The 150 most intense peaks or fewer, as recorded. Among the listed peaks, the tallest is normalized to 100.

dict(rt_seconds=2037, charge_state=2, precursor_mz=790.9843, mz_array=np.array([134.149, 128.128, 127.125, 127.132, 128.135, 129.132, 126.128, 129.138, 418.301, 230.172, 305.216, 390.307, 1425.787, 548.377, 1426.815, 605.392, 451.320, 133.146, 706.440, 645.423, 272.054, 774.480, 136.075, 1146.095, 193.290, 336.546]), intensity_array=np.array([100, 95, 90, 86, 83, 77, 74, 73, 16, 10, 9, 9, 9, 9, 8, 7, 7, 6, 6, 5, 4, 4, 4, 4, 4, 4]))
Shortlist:
1. [+304.2071]-ILNETTGPK[+304.2071] 99%
PTMs: a TMTpro tag on the N-terminus and a TMTpro tag on K9; Chemical formula: C58[13C]14H123N13[15N]4O21; Calculated monoisotopic mass: 1579.9431 Da; Error: +6.9 ppm; Share of listed intensity explained: 94%; Cleavages seen: 7 of 8; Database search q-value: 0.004; Organism: Mus musculus; Neutral mass: 1579.954 Da
Fragment matches:
134.149  reporter ion
128.128  reporter ion
127.125  reporter ion
127.132  reporter ion
128.135  reporter ion
129.132  reporter ion
126.128  reporter ion
129.138  reporter ion
418.301  b1
305.216  whole tag
390.307  a1
548.377  y2
605.392  y3
451.320  y1
133.146  reporter ion
706.440  y4
645.423  b3
774.480  b4

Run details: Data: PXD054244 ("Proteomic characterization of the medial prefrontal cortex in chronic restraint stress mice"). Organism(s): Mus musculus. Recorded for this sample: material: medial prefrontal cortex. The proteins had been digested by trypsin. Note that the instrument was Orbitrap Fusion Lumos.